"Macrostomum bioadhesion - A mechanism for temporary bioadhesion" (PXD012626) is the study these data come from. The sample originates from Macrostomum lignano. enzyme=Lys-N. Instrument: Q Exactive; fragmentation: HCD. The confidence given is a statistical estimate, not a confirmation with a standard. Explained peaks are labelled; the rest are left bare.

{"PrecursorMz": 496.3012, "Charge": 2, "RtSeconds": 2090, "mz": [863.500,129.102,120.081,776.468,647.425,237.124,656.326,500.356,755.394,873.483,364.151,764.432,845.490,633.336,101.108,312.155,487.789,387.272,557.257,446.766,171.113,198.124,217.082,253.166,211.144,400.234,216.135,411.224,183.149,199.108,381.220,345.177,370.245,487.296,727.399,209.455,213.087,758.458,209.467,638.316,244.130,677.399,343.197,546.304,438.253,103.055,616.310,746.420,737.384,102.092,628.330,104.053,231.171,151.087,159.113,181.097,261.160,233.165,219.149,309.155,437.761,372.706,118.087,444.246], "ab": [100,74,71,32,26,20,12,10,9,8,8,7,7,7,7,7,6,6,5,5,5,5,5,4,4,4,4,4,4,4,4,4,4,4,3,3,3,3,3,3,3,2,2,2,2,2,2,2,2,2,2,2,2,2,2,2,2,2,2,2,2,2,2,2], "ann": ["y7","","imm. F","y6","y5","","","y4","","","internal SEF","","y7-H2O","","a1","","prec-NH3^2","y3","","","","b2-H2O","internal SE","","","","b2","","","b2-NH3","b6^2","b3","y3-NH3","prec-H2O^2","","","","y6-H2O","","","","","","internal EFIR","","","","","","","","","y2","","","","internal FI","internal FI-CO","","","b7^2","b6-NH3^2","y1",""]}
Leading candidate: KSEFIRLV, probability 0.99
Modified residues: none; Formula: C46H78N12O12; Explained intensity: 58%; Backbone bonds with an ion: 7 of 7; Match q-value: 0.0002; Stretches of unproven order: none